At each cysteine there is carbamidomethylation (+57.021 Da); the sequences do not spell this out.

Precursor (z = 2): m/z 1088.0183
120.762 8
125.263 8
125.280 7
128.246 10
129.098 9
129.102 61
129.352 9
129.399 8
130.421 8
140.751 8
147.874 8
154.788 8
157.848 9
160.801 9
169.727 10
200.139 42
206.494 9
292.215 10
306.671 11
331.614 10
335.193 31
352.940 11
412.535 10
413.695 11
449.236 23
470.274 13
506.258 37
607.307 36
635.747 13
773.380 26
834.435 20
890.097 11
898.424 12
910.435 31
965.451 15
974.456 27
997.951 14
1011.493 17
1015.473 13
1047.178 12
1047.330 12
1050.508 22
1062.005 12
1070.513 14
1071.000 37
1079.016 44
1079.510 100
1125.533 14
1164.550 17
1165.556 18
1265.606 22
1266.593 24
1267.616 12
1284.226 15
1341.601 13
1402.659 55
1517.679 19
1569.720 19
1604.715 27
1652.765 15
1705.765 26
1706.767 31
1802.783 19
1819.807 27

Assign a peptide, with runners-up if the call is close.
NLKNTSN(+0.98)HTNSENLTGNSTK
Posterior probability: 0.99
Also possible: none

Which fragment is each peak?
y1-H2O	129.102
a2	200.139
y3	335.193
y4	449.236
b4	470.274
y5	506.258
y6	607.307
b7	773.380
y8	834.435
b8	910.435
y18-H2O²⁺	965.451
y18²⁺	974.456
b9	1011.493
y10	1050.508
parent-H2O²⁺	1079.016
parent-NH3²⁺	1079.510
b10	1125.533
y11	1164.550
y11 M+1	1165.556
y12	1265.606
y12 M+1	1266.593
y12 M+2	1267.616
b12	1341.601
y13	1402.659
y14	1517.679
y15	1604.715
b15-NH3	1652.765
y16	1705.765
y16 M+1	1706.767
y17-NH3	1802.783
y17	1819.807

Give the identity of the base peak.
The ion at m/z 1079.510 is parent-NH3²⁺, corresponding to the whole peptide after loss of ammonia.

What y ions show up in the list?
y3, y4, y5, y6, y8, y10, y11, y12, y13, y14, y15, y16, y17 and y18.

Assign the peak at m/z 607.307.
m/z 607.307 is assigned as y6, that is, the last 6 residues (TGNSTK), charge 1+.